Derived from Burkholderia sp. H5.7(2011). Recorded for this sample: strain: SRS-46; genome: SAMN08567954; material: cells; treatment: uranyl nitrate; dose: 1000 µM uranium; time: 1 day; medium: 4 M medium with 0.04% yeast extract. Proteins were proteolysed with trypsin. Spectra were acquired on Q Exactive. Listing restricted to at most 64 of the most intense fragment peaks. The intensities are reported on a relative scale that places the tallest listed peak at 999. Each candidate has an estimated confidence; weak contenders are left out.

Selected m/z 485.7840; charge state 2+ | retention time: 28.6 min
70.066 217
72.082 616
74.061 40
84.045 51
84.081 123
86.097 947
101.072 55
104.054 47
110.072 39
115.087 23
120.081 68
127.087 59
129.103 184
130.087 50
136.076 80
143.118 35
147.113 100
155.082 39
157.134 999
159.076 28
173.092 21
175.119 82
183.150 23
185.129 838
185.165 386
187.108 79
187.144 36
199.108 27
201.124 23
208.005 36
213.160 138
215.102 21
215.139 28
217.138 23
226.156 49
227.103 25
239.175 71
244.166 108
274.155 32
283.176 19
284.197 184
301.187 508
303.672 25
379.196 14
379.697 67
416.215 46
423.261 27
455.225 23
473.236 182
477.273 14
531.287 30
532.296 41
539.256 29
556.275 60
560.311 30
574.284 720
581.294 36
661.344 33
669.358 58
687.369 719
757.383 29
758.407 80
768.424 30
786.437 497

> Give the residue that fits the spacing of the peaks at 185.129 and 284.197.
Taking the difference yields 99.068, in agreement with valine (V), residue mass 99.068.

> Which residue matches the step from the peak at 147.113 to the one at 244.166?
The peaks are 97.053 apart, matching proline (P) with residue mass 97.053.

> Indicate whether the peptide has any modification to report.
Nope.

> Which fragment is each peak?
147.113 -> y(1) +K, 244.166 -> y(2) +P, 301.187 -> y(3) +G, 416.215 -> y(4) +D, 473.236 -> y(5) +G, 574.284 -> y(6) +T, 687.369 -> y(7) +I, 786.437 -> y(8) +V, 185.129 -> b(2) +AL, 284.197 -> b(3) +V, 129.103 -> y(1)-H2O, 130.087 -> y(1)-NH3, 226.156 -> y(2)-H2O, 283.176 -> y(3)-H2O, 455.225 -> y(5)-H2O, 556.275 -> y(6)-H2O, 669.358 -> y(7)-H2O, 768.424 -> y(8)-H2O, 157.134 -> a(2), 477.273 -> p-NH3²⁺, 127.087 -> int. GP-CO, 155.082 -> int. GP, 159.076 -> int. TG, 185.165 -> int. LV-CO, 187.144 -> int. IT-CO, 213.160 -> int. LV, 215.139 -> int. IT, 70.066 -> Imm-P, 72.082 -> Imm-V, 74.061 -> Imm-T, 84.081 -> Imm-K-NH3, 86.097 -> Imm-L/I

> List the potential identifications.
#1 ALVITGDGPK: 99%

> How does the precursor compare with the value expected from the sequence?
By calculation the m/z is 485.7820, which means an error of +4.1 ppm.